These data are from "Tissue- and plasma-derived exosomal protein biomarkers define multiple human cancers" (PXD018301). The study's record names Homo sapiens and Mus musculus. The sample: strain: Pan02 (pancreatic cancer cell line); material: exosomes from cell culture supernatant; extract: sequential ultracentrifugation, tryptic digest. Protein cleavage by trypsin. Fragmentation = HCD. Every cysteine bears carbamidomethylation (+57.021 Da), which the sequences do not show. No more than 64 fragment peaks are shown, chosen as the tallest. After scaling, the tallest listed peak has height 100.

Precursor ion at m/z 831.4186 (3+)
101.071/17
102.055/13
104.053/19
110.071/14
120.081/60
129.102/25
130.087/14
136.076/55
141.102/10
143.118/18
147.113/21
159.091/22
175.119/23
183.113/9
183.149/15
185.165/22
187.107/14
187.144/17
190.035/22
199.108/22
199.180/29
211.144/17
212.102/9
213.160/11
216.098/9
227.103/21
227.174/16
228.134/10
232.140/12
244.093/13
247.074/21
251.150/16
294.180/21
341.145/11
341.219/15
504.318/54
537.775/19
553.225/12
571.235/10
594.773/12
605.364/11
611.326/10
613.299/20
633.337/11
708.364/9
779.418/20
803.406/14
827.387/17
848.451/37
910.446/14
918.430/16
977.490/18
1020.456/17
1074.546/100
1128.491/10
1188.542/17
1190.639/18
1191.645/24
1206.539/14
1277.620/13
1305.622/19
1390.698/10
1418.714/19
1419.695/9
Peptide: MDYPRQTQVSVLPEGGETPLFK
Match probability: 0.99
PTMs: none
Calculated monoisotopic mass: 2491.2417 Da
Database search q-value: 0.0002
Protein's organism: Bos taurus
Order taken from the database: M1-D2, Y3-Q8, V9-V11, G15-E17, P19-L20
Matched peaks:
101.071: imm(Q)
102.055: imm(E)
104.053: imm(M)
120.081: imm(F)
129.102: y1-H2O
130.087: y1-NH3
136.076: imm(Y)
147.113: y1
183.149: internal LP-CO
185.165: internal VL-CO
187.107: internal VS
199.108: internal TP
211.144: internal LP
213.160: internal VL
227.103: internal PE
228.134: internal QV
244.093: internal EGG
247.074: b2
294.180: y2
341.145: internal PEGG
504.318: y4
537.775: y10++
571.235: internal PEGGET
594.773: b10-H2O++
605.364: y5
611.326: internal PRQTQ
848.451: y8
977.490: y9
1020.456: b8
1074.546: y10
1188.542: b10-H2O
1277.620: a11
1305.622: b11
1418.714: b12